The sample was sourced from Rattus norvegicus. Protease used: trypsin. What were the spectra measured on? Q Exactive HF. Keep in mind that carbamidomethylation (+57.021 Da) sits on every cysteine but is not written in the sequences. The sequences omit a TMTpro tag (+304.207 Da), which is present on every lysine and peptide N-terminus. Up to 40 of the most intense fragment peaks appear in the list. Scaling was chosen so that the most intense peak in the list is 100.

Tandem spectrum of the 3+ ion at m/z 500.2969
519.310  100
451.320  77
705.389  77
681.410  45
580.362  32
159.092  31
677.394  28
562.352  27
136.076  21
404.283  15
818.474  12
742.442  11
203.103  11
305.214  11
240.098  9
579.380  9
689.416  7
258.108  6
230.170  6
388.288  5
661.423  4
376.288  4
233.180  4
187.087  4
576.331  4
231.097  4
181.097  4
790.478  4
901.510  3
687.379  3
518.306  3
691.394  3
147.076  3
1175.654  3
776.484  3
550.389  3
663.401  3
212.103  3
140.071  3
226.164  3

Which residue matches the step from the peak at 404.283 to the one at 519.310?
Peak-to-peak difference 115.027; matches aspartate (D), residue mass 115.027.

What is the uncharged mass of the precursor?
The neutral mass is 1497.869 Da, from (m/z − 1.00728) × 3.

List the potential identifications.
VDWLTEK
Confidence: secure

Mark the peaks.
b_2	519.310
y_1	451.320
b_3	705.389
y_3	681.410
y_2	580.362
immonium W	159.092
a_3	677.394
y_2-H2O	562.352
b_1	404.283
b_4	818.474
internal TE-CO	203.103
intact tag	305.214
a_1	376.288
internal TE	231.097
a_4	790.478
b_5-H2O	901.510
b_3-H2O	687.379
y_4-H2O	776.484
y_3-H2O	663.401
y_1(2+)	226.164

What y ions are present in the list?
y1, y2 and y3.

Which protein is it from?
Eukaryotic initiation factor 4A-II (Eif4a2, Q5RKI1), residues 286 to 292 (shared; other genes: 2).

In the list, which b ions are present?
b1, b2, b3 and b4.